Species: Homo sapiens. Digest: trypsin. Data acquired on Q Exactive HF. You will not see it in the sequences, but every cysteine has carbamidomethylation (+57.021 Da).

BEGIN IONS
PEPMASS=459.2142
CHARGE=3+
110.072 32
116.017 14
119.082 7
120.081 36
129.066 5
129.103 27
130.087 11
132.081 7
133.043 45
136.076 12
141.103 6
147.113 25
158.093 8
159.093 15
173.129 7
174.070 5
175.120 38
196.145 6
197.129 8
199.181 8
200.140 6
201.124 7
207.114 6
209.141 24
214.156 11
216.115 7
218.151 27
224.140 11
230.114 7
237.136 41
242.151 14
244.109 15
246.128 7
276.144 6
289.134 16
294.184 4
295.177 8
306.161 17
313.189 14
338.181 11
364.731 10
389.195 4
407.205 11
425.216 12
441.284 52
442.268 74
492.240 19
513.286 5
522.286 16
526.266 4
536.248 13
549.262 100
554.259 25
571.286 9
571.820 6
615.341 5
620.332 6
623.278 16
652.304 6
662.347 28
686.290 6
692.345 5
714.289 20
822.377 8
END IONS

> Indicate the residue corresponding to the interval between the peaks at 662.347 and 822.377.
Observed difference: 160.030. Matching residue: cysteine (C) with carbamidomethylation. Residue mass: 160.031.

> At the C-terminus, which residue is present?
R, that is, arginine.

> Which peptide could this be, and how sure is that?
{"HVTSECLGWMR": 0.99}

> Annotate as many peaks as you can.
m/z 110.072: imm. H
m/z 133.043: imm. C(cam)
m/z 158.093: y1-NH3
m/z 159.093: imm. W
m/z 173.129: int. VT-CO
m/z 175.120: y1
m/z 201.124: int. VT
m/z 209.141: a2
m/z 216.115: int. GW-CO
m/z 237.136: b2
m/z 244.109: int. GW
m/z 289.134: y2-NH3
m/z 306.161: y2
m/z 338.181: b3
m/z 407.205: b4-H2O
m/z 425.216: b4
m/z 492.240: y3
m/z 526.266: a5
m/z 536.248: b5-H2O
m/z 549.262: y4
m/z 554.259: b5
m/z 662.347: y5
m/z 714.289: b6
m/z 822.377: y6